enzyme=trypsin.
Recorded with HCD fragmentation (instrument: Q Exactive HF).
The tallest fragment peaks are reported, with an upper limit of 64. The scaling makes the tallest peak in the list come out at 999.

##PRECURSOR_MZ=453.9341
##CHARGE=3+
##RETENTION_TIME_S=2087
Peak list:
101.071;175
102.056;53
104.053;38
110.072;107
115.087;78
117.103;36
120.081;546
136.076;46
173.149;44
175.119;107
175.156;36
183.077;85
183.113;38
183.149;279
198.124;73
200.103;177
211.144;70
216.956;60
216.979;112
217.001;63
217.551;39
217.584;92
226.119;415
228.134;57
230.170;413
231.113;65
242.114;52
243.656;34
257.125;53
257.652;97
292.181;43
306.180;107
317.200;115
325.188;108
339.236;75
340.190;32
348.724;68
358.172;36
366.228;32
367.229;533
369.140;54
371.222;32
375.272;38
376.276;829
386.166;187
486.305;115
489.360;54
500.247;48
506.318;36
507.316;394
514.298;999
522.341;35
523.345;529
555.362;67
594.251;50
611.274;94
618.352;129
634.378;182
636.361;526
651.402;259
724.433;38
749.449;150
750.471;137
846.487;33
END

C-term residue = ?
Lysine [K].

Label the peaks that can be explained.
376.276 y1+ +K(tmt), 507.316 y2+ +M, 636.361 y3+ +E, 749.449 y4+ +I, 367.229 b1+ +(tmt)-H, 514.298 b2+ +F, 257.652 b2++, 306.180 b3++ +P, 724.433 b4+ +I, 618.352 y3-H2O+, 339.236 a1+, 486.305 a2+, 183.149 int(PI-CO), 211.144 int(PI), 102.056 Imm-E, 104.053 Imm-M, 110.072 Imm-H, 120.081 Imm-F, 230.170 whole tag

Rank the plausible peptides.
(tmt)-HFPIEMK(tmt)
Assignment confidence: 99%

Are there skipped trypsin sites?
Count: 0.

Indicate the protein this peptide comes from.
Exonuclease 3'-5' domain-containing protein 2 (Exd2, B2GUW4), residues 469 to 475.